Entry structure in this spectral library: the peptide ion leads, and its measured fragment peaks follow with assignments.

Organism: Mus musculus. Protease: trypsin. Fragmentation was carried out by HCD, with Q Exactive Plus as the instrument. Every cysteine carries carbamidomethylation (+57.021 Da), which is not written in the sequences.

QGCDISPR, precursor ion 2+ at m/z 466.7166
66.29  52;
70.07  753 imm P;
72.08  325;
74.06  176;
83.06  76;
84.04  345 imm Q-NH3;
84.08  448;
86.10  576 imm L/I;
87.06  57;
88.04  48 imm D;
98.06  67;
101.07  262 a1;
102.06  89;
104.05  61;
110.07  547;
112.09  80 imm R-NH3;
113.07  44;
115.09  55;
120.08  63;
126.05  89;
127.09  417;
129.07  67;
129.10  563;
130.09  157;
133.04  316 imm C(cam);
136.08  115;
140.08  125;
141.07  84;
147.11  247;
155.08  319;
158.09  203 a2;
166.06  60;
167.12  42;
168.08  240 b2-H2O;
169.06  162 b2-NH3;
171.08  48;
173.13  118 int IS-CO;
175.12  635 y1;
186.09  182 b2;
189.09  67;
195.11  78;
201.12  131 int IS;
216.10  46;
217.08  77;
220.11  47;
223.15  208;
225.10  55;
237.13  101;
244.17  98;
251.15  423;
252.13  51;
255.14  191 y2-NH3;
258.15  42;
262.15  64;
265.12  42;
272.17  435 y2;
276.06  90 int CD;
301.10  46;
301.19  60;
307.10  96;
328.11  56 b3-H2O;
329.09  377 b3-NH3;
329.19  93;
338.18  334;
342.18  55 y3-NH3;
353.11  218;
359.20  840 y3;
418.20  141;
430.24  71;
432.19  71;
436.71  47;
443.13  214 b4-H2O;
444.12  244 b4-NH3;
449.21  233;
450.20  58;
453.21  64;
454.74  75;
457.71  999 precursor-H2O²⁺;
472.29  645 y4;
477.27  44;
501.29  56;
503.26  100;
524.25  55;
525.79  184;
551.79  68;
570.23  46;
574.32  370;
587.31  468 y5;
614.34  42;
622.85  443;
634.30  70;
658.39  58;
659.35  64;
673.29  92;
698.33  101;
715.35  48;
716.39  86;
733.37  73;
747.34  207 y6;
804.36  143 y7
Certainty: confident

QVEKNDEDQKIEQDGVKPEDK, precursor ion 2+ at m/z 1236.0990
175.26  15;
200.14  17 a2;
240.13  75;
262.14  78 y2;
342.13  29 int PED;
355.20  15;
417.22  21;
470.22  66 y4-H2O;
474.28  40;
488.23  604 y4;
488.31  21;
582.29  17 b5-NH3;
616.33  132 y5;
626.31  23;
693.09  17;
697.32  79 b6-NH3;
714.34  32 b6;
772.42  339 y7;
825.37  19 b7-H2O;
887.45  25 y8;
923.35  21;
933.42  39;
934.42  87;
940.40  69 b8-H2O;
941.38  148 b8-NH3;
958.41  87 b8;
983.98  22 b17-NH3²⁺;
984.47  31 b17-NH3²⁺ 13C;
998.49  22 y9-NH3;
1015.49  37 y9;
1026.55  24;
1049.48  33 y18-NH3²⁺;
1058.02  36 y18²⁺;
1058.51  67 y18²⁺ 13C;
1097.02  28 b19-NH3²⁺;
1121.50  20;
1122.52  39 y19²⁺;
1144.54  89 y10;
1154.05  25 b20-H2O²⁺;
1154.53  118 b20-NH3²⁺;
1163.04  38 b20²⁺;
1163.55  125 y20-NH3²⁺;
1172.55  24;
1197.55  29 b10-NH3;
1210.56  24;
1217.51  23;
1218.11  26;
1218.59  178;
1227.10  235 precursor-H2O²⁺;
1227.59  999 precursor-NH3²⁺;
1232.50  25;
1257.62  33 y11;
1309.64  37 b11-H2O;
1310.62  33 b11-NH3;
1327.62  27;
1367.68  24;
1385.74  25 y12;
1386.72  32;
1439.67  33 b12-NH3;
1456.67  27 b12;
1495.77  25 y13-H2O;
1496.75  89 y13-NH3;
1513.77  108 y13;
1627.85  24;
1628.81  33 y14;
1681.75  21 b14-H2O;
1682.75  156 b14-NH3;
1699.77  67 b14;
1700.79  72;
1739.79  27 b15-NH3;
1740.84  24 y15-NH3;
1757.84  67 y15;
1758.88  32;
1798.11  25;
1838.84  38 b16-NH3;
1839.86  71;
1872.86  23 y16;
1948.97  24;
1965.96  26 b17-H2O;
1966.94  158 b17-NH3;
1984.93  33;
1987.89  26
Certainty: confident

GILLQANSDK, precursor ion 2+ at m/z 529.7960
74.06  63;
75.06  25;
84.04  116 imm Q-NH3;
84.08  222 imm K-NH3;
86.10  999 imm L/I;
87.06  40 imm N;
88.04  28 imm D;
97.73  37;
101.07  94 imm Q;
102.06  103;
104.05  55;
110.07  160;
112.09  31;
120.08  78;
127.09  32;
129.10  250 y1-H2O;
130.07  29;
130.09  54 y1-NH3;
136.08  155;
143.12  306 a2;
147.11  117 y1;
155.08  51;
158.09  49;
169.10  33;
171.11  191 b2;
173.13  113;
175.09  56;
175.12  167;
183.15  47;
185.13  27;
186.09  116;
187.07  29;
187.11  31;
187.14  42;
197.13  26;
199.18  130;
200.10  16;
201.12  52;
214.12  105;
215.14  98;
227.18  44;
228.13  31;
229.12  29;
230.11  43;
239.18  34;
240.13  50;
242.15  53;
243.11  18;
243.13  41;
244.09  15;
244.17  16;
245.08  77;
260.20  29;
272.17  25;
284.20  121 b3;
285.16  28;
286.15  26;
298.14  15;
301.11  50;
316.11  35;
317.66  39;
344.15  39;
349.17  49 y3;
358.16  35;
369.18  25;
400.18  24;
409.71  57;
428.72  30;
429.22  141;
430.16  37;
463.21  59 y4;
514.78  28;
517.28  56;
518.28  61;
519.30  39;
534.25  147 y5;
565.30  46;
572.30  28;
612.38  66;
634.32  32;
644.30  49 y6-H2O;
645.28  121 y6-NH3;
646.30  61;
662.31  176 y6;
672.85  31;
687.33  31;
703.36  15;
704.35  27;
718.37  72;
720.37  22;
740.44  28;
757.35  23;
760.38  59;
775.39  180 y7;
800.41  34;
803.45  38;
855.46  59;
857.45  50;
888.48  111 y8;
926.50  16
Certainty: confident

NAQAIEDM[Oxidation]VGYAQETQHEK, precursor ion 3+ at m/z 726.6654
155.08  38;
157.13  92 int AI-CO;
158.09  454 a2;
172.11  44 int AQ-CO;
173.13  118;
175.12  80;
183.08  79;
185.13  81 int AI;
186.09  305 b2;
200.10  270 int AQ;
201.12  99;
207.11  73 y3²⁺;
223.15  353;
228.10  98;
235.11  146 int YA;
238.08  80;
251.15  233;
258.14  90 y2-H2O;
263.07  133 int DM[Oxidation];
267.11  90 int HE;
271.14  68 y4²⁺;
276.17  102;
279.11  44;
280.09  84;
281.12  75;
294.18  146;
297.12  207 b3-NH3;
299.13  125;
306.14  82;
313.18  79 int QAI;
314.14  553 b3;
316.17  75;
345.19  95;
358.16  38 int IED;
368.15  83 b4-NH3;
374.10  218 int EDM[Oxidation]-H2O;
385.18  235 b4;
392.11  170 int EDM[Oxidation];
405.21  85;
413.21  276 y3;
434.20  112;
469.22  103;
485.73  39 y8²⁺;
493.27  113;
527.36  69;
530.19  41;
540.79  65;
541.27  115 y4;
581.27  89;
595.77  102 y10²⁺;
600.35  166;
610.78  68;
612.81  118;
642.32  228 y5;
643.31  79;
659.30  39;
678.38  499;
694.33  171;
699.41  41;
705.34  117;
718.83  40 y12²⁺;
719.32  98;
753.34  96 y6-H2O;
771.36  287 y6;
772.36  38;
776.34  68 y13²⁺;
776.84  77 y13²⁺ 13C;
800.35  38;
808.85  39;
824.35  42;
831.85  38 y14-H2O²⁺;
832.35  68 y14-NH3²⁺;
840.85  100 y14²⁺;
842.36  74;
861.38  79;
882.39  207 y7-NH3;
897.39  43 y15²⁺;
898.84  102;
899.43  263 y7;
932.91  72 y16²⁺;
952.44  38 y8-H2O;
970.46  605 y8;
972.44  81;
988.42  101;
1011.56  376;
1040.49  102;
1044.43  68;
1053.46  41;
1054.47  80;
1080.56  105;
1095.51  82;
1116.49  39 y9-NH3;
1133.52  271 y9;
1136.51  120;
1137.52  316;
1172.52  63 y10-H2O;
1173.51  82 y10-NH3;
1190.54  999 y10;
1201.51  152;
1289.60  246 y11
Certainty: confident

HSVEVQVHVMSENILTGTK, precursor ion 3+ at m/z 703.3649
147.11  421 y1;
158.09  472;
159.09  143;
175.09  147;
175.12  842;
185.09  243;
185.13  153;
186.09  440;
197.13  162;
201.12  207;
203.09  356;
207.11  176;
209.14  149;
214.12  294;
215.14  168;
225.10  344 b2;
229.12  183;
233.13  327;
235.11  145;
237.13  157;
242.15  301;
261.13  201;
273.13  455;
285.16  233;
301.13  554;
305.18  177 y3;
389.19  188;
396.20  150;
406.23  306 y4;
444.74  146;
449.73  225 b8-H2O²⁺;
453.21  175 b4;
458.73  563 b8²⁺;
470.25  181;
498.24  258;
506.76  224;
508.27  167 b9²⁺;
516.29  340;
519.31  184 y5;
520.75  589;
523.74  495;
545.27  552;
597.28  147;
599.28  143;
600.27  166;
602.28  268;
631.32  207;
633.37  549;
637.80  168;
644.41  159;
654.30  148;
662.33  163 b6-H2O;
665.35  202 y12²⁺;
678.33  180;
680.33  270 b6;
684.34  204;
697.35  187;
697.70  175;
698.33  153;
738.85  259 b13²⁺;
739.36  204;
761.39  295 b7-H2O;
764.41  256;
778.38  611;
779.40  653 b7;
784.37  160;
786.38  153 b14-H2O²⁺;
789.40  154;
813.41  155;
830.51  173;
861.41  202;
862.40  322;
875.46  200;
888.48  151;
893.45  281 b16-H2O²⁺;
903.44  659;
905.45  290;
909.42  871;
917.55  252;
942.49  178 y17²⁺;
962.51  298 y9;
986.52  146;
990.46  232;
991.44  462;
992.48  404;
1018.59  581;
1040.52  382;
1046.48  407;
1072.54  159;
1089.53  999;
1093.55  632 y10;
1106.54  202;
1119.49  407;
1120.48  995;
1146.66  404;
1192.62  393 y11;
1193.59  278;
1218.57  156;
1219.55  423;
1329.69  199 y12
Certainty: confident